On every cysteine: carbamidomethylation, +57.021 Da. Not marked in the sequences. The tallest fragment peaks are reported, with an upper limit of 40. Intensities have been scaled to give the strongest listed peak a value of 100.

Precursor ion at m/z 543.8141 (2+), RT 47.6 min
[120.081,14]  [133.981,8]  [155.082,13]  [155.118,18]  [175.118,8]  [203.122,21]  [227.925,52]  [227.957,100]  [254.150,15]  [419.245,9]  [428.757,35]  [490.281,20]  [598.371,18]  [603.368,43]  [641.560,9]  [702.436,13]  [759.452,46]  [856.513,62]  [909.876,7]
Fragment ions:
mz,ion
155.082,PG internal
175.118,y1
203.122,a2
254.150,PGV internal
419.245,y3
428.757,y8 2+
490.281,y4
603.368,y5
702.436,y6
759.452,y7
856.513,y8
Candidate sequences:
- VMPGVLAMIR [firm]
Chemical formula: C48H87N13O11S2 | Calculated mass: 1085.6089 Da | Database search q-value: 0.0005 | Observed mass: 1085.614 Da | Stretches of unproven order: V1-M2, M8-I9

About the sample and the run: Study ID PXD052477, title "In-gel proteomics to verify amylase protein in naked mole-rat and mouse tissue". Organisms in this study: Mus musculus and Heterocephalus glaber. The sample: extract: in-gel tryptic digest. The proteins were cleaved with trypsin. For these measurements the instrument was Orbitrap Exploris 480 and fragmentation was done by HCD.